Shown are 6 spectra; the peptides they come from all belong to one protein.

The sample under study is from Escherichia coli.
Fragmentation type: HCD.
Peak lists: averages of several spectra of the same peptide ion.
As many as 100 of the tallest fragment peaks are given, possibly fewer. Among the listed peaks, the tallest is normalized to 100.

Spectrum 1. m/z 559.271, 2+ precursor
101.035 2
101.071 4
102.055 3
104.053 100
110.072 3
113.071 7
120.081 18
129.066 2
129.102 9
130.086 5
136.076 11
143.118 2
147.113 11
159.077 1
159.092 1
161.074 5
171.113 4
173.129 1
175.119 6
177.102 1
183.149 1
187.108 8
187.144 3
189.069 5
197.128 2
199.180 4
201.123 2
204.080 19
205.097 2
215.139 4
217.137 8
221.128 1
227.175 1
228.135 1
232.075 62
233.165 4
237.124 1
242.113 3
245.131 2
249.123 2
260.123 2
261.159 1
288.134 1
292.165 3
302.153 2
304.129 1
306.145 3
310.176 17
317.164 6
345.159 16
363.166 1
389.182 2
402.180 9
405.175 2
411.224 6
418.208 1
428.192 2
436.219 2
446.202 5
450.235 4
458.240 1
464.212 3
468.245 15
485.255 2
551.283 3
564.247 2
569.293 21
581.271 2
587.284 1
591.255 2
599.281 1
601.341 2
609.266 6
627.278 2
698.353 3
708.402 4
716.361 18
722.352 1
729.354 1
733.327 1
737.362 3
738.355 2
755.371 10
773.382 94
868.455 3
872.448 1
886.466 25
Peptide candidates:
* [Carbamyl]-GMLGFTGTYK	0.99
Fragment ions:
  101.035 b1
  104.053 immonium M
  120.081 immonium F
  129.102 y1-H2O
  130.086 y1-NH3
  136.076 immonium Y
  143.118 internal LG-CO
  147.113 y1
  159.077 internal TG
  171.113 internal LG
  177.102 internal GF-CO
  204.080 a2
  205.097 internal GF
  217.137 internal ML-CO
  221.128 internal FT-CO
  232.075 b2
  242.113 internal TGT-H2O
  245.131 internal ML
  249.123 internal FT
  260.123 internal TGT
  288.134 internal GFT-H2O
  292.165 y2-H2O
  302.153 internal MLG
  306.145 internal GFT
  310.176 y2
  317.164 a3
  345.159 b3
  363.166 internal GFTG
  402.180 b4
  411.224 y3
  450.235 y4-H2O
  468.245 y4
  551.283 y5-H2O
  569.293 y5
  698.353 y6-H2O
  716.361 y6
  755.371 y7-H2O
  773.382 y7
  868.455 y8-H2O
  886.466 y8

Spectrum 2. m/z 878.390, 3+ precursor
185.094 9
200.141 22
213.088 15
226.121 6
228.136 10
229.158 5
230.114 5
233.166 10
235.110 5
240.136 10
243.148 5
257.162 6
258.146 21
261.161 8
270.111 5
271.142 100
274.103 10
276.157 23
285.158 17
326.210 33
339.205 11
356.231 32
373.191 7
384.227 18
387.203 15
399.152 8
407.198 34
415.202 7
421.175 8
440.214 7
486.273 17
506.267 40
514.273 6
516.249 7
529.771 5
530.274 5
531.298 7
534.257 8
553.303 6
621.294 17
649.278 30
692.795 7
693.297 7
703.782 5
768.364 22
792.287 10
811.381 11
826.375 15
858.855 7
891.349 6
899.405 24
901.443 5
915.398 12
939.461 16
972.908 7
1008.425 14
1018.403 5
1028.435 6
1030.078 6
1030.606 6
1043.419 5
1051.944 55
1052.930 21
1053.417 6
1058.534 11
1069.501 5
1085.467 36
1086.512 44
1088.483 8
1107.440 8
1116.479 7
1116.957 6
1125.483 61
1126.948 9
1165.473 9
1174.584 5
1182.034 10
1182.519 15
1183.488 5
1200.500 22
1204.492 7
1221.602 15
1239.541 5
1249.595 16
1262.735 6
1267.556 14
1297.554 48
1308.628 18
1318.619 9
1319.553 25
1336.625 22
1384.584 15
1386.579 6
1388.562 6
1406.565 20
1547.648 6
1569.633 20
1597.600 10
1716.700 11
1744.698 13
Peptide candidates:
* VGNLFSADLFYSPDGEMFDVMEK + a sodium ion in place of a proton (+21.982 Da) (site open)	0.99
Fragment ions:
  185.094 internal SP
  200.141 internal NL-CO
  213.088 internal PD
  228.136 internal NL
  233.166 internal LF-CO
  235.110 internal FS
  243.148 a3
  258.146 y2-H2O
  261.161 internal LF
  270.111 internal PDG
  271.142 b3
  276.157 y2
  285.158 internal GNL
  356.231 a4
  384.227 b4
  399.152 internal PDGE
  407.198 y3
  506.267 y4
  514.273 b5-NH3
  531.298 b5
  621.294 y5
  649.278 y11²⁺
  692.795 y12²⁺
  693.297 y12²⁺ isotope
  768.364 y6
  826.375 b8
  899.405 y7
  939.461 b9
  972.908 y16²⁺
  1008.425 y17²⁺
  1051.944 y18²⁺
  1069.501 b10-NH3
  1085.467 y9
  1116.479 y19-H2O²⁺
  1116.957 y19-NH3²⁺
  1125.483 y19²⁺
  1200.500 y10
  1221.602 a11
  1249.595 b11
  1267.556 y22²⁺
  1297.554 y11
  1308.628 a12
  1318.619 b12-H2O
  1336.625 b12
  1384.584 y12
  1547.648 y13

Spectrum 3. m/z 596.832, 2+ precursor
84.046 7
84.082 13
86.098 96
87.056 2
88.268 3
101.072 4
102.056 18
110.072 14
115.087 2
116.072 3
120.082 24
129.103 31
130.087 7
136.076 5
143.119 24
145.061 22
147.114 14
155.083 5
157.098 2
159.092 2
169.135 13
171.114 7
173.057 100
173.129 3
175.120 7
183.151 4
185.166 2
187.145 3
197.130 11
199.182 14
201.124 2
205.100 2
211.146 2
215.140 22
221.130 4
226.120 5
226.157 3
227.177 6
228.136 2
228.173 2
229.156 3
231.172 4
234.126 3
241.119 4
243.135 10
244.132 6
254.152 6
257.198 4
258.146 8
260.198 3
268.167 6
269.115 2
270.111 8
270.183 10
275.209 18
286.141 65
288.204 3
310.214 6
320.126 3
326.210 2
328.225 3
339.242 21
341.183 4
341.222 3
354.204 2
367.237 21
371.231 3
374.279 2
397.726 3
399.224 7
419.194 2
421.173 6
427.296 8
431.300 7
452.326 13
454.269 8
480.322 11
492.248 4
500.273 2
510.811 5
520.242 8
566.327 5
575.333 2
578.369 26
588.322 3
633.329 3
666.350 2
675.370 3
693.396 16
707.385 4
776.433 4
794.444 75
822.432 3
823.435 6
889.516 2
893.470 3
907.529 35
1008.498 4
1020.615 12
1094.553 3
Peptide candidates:
* [Carbamyl]-ELITDFGVKK	0.99
Fragment ions:
  84.046 immonium E-H2O
  84.082 immonium K-NH3
  86.098 immonium L/I
  102.056 immonium E
  120.082 immonium F
  129.103 y1-H2O
  130.087 y1-NH3
  145.061 a1
  147.114 y1
  157.098 internal GV
  173.057 b1
  187.145 internal IT-CO
  197.130 internal IT-H2O
  199.182 internal LI-CO
  205.100 internal FG
  215.140 internal IT
  227.177 internal LI
  228.173 internal VK
  257.198 y2-H2O
  258.146 a2
  275.209 y2
  286.141 b2
  310.214 internal LIT-H2O
  320.126 internal DFG
  328.225 internal LIT
  371.231 a3
  374.279 y3
  397.726 y7²⁺
  399.224 b3
  419.194 internal DFGV
  421.173 internal TDFG
  431.300 y4
  454.269 y8²⁺
  500.273 b4
  510.811 y9²⁺
  578.369 y5
  588.322 parent-NH3²⁺
  693.396 y6
  776.433 y7-H2O
  794.444 y7
  889.516 y8-H2O
  907.529 y8
  1020.615 y9

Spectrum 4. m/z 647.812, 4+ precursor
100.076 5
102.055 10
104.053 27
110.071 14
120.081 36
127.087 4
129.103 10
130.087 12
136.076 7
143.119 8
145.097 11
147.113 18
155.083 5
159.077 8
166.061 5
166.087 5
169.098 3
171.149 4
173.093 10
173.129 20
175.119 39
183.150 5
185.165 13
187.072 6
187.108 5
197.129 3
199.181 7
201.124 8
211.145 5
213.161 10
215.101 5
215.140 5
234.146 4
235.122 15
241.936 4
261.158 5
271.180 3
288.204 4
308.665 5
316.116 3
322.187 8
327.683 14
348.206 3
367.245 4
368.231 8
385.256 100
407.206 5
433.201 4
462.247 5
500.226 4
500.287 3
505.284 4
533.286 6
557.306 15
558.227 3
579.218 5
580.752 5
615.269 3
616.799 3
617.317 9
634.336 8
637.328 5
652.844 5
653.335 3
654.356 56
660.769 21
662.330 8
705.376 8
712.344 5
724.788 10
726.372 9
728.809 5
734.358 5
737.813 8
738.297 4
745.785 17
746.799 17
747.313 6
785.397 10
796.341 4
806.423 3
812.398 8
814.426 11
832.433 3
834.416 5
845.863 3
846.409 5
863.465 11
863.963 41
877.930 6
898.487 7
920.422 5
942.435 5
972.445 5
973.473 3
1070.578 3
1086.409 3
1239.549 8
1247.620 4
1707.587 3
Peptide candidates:
* ATPHINAEMGDFADVVLMPGDPLR plus a sodium ion in place of a proton (+21.982 Da), site not determined	0.99
Fragment ions:
  102.055 immonium E
  104.053 immonium M
  110.071 immonium H
  120.081 immonium F
  145.097 a2
  155.083 b2-H2O
  173.093 b2
  175.119 y1
  183.150 internal PL-CO
  185.165 internal VL-CO
  211.145 internal PL
  213.161 internal VL
  235.122 internal PH
  271.180 y2-NH3
  288.204 y2
  308.665 b6-H2O²⁺
  327.683 y6²⁺
  348.206 internal PHI
  367.245 y3-H2O
  368.231 y3-NH3
  385.256 y3
  407.206 b4
  462.247 internal PHIN
  500.287 y4
  533.286 internal PHINA
  557.306 y5
  617.317 y11²⁺
  634.336 b6
  637.328 y6-NH3
  652.844 y12²⁺
  653.335 y12²⁺ isotope
  654.356 y6
  662.330 internal PHINAE
  705.376 b7
  726.372 y13²⁺
  737.813 b14-H2O²⁺
  738.297 b14-NH3²⁺
  746.799 b14²⁺
  747.313 b14²⁺ isotope
  785.397 y7
  796.341 b15²⁺
  806.423 a8
  812.398 y15²⁺
  834.416 b8
  877.930 y16²⁺
  898.487 y8
  942.435 y17²⁺

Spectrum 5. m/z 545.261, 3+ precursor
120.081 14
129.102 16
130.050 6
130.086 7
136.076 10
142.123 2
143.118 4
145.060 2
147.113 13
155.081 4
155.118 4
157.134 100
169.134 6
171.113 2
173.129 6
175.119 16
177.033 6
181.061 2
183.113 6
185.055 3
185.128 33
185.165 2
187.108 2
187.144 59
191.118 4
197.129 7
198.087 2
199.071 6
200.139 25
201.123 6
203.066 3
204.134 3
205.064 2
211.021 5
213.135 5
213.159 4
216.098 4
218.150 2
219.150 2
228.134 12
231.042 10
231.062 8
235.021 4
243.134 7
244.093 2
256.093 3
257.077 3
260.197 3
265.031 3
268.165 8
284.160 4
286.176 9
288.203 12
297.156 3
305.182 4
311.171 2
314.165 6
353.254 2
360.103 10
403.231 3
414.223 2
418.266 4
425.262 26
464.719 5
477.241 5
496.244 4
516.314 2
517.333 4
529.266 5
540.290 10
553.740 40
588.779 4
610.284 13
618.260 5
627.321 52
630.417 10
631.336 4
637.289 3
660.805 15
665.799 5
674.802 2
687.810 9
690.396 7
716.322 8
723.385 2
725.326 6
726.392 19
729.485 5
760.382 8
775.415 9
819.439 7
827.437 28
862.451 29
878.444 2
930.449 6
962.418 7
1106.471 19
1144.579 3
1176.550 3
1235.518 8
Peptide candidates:
* ALTIC[Glutathione]TVSDHIR	0.99
Fragment ions:
  157.134 a2
  173.129 internal TV-CO
  175.119 y1
  183.113 internal TV-H2O
  185.055 internal SD-H2O
  185.128 b2
  187.108 internal VS
  201.123 internal TV
  203.066 internal SD
  213.135 y3²⁺
  268.165 b3-H2O
  286.176 b3
  288.203 y2
  314.165 y5²⁺
  414.223 y7²⁺
  425.262 y3
  540.290 y4
  618.260 y8²⁺
  627.321 y5
  665.799 y9-H2O²⁺
  674.802 y9²⁺
  716.322 y10-H2O²⁺
  725.326 y10²⁺
  726.392 y6
  827.437 y7
  1235.518 y8

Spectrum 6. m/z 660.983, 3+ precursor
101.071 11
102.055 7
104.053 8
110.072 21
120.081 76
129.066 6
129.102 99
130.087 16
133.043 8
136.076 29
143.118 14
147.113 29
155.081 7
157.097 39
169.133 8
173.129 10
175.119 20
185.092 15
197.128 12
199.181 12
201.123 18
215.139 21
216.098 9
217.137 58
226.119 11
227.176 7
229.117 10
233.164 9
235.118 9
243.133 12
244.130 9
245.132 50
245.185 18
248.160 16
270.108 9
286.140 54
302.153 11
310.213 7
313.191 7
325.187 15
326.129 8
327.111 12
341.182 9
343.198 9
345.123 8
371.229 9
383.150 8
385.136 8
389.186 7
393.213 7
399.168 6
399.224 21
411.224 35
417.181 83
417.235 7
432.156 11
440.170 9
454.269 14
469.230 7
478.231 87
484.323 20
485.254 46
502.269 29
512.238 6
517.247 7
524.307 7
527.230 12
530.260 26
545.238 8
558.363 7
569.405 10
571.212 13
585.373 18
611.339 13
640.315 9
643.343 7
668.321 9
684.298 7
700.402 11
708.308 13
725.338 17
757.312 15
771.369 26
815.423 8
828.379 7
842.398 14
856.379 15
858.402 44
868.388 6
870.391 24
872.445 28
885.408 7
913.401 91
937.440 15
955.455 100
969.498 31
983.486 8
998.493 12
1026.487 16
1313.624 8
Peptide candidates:
* [Carbamyl]-ISVMGHGMGIPSC[Carbamidomethyl]SIYTK	0.99
Fragment ions:
  104.053 immonium M
  110.072 immonium H
  129.102 a1
  130.087 y1-NH3
  133.043 immonium C(cam)
  136.076 immonium Y
  147.113 y1
  157.097 b1
  173.129 internal SI-CO
  185.092 internal PS
  201.123 internal SI
  226.119 b2-H2O
  244.130 b2
  248.160 y2
  302.153 internal MGI
  325.187 b3-H2O
  326.129 internal MGH
  327.111 internal PSC[Carbamidomethyl]-H2O
  343.198 b3
  345.123 internal PSC[Carbamidomethyl]
  383.150 internal MGHG
  393.213 y3-H2O
  411.224 y3
  432.156 internal PSC[Carbamidomethyl]S
  469.230 y8-H2O²⁺
  478.231 y8²⁺
  524.307 y4
  545.238 internal PSC[Carbamidomethyl]SI
  611.339 y5
  640.315 a6
  668.321 b6
  708.308 internal PSC[Carbamidomethyl]SIY
  725.338 b7
  771.369 y6
  828.379 a8
  856.379 b8
  858.402 y7
  885.408 a9
  913.401 b9
  937.440 y8-H2O
  955.455 y8
  998.493 a10
  1026.487 b10
  1313.624 y12

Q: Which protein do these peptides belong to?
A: Purine nucleoside phosphorylase DeoD-type (deoD, P0ABP8).

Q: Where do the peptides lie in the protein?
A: ATPHINAEMGDFADVVLMPGDPLR (2-25), GMLGFTGTYK (45-54), ISVMGHGMGIPSCSIYTK (58-75), ELITDFGVKK (76-85), VGNLFSADLFYSPDGEMFDVMEK (151-173), ALTICTVSDHIR (197-208).

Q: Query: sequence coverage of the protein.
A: 97 of the 239 residues, or 41%.